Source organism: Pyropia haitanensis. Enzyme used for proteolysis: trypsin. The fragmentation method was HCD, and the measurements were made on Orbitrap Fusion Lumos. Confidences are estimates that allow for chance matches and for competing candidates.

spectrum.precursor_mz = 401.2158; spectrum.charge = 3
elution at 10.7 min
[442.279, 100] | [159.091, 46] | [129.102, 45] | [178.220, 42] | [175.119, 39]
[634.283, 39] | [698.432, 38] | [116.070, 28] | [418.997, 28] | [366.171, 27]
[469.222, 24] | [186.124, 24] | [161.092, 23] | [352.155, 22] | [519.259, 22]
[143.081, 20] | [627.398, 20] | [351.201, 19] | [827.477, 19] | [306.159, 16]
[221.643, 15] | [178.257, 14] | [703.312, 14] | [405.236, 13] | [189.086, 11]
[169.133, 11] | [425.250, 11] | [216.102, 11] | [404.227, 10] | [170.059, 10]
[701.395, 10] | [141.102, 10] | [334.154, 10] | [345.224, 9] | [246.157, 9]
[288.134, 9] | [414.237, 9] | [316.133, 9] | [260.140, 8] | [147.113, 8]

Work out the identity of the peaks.
immonium W: 159.09
a2: 161.09
y1: 175.12
int(GK): 186.12
b2: 189.09
y4^2: 221.64
y2: 246.16
int(TW-CO): 260.14
int(TW): 288.13
y3: 345.22
y8-H2O^2: 405.24
y8^2: 414.24
y4-NH3: 425.25
y4: 442.28
y6: 627.40
y7: 698.43
y8: 827.48

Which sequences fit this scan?
STWEAGKPVAR (99%)

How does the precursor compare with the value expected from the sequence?
The error is +0.4 ppm, given a calculated m/z of 401.2157.

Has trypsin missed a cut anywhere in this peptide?
Missed sites: 0.

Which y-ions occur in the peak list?
y1, y2, y3, y4, y6, y7 and y8.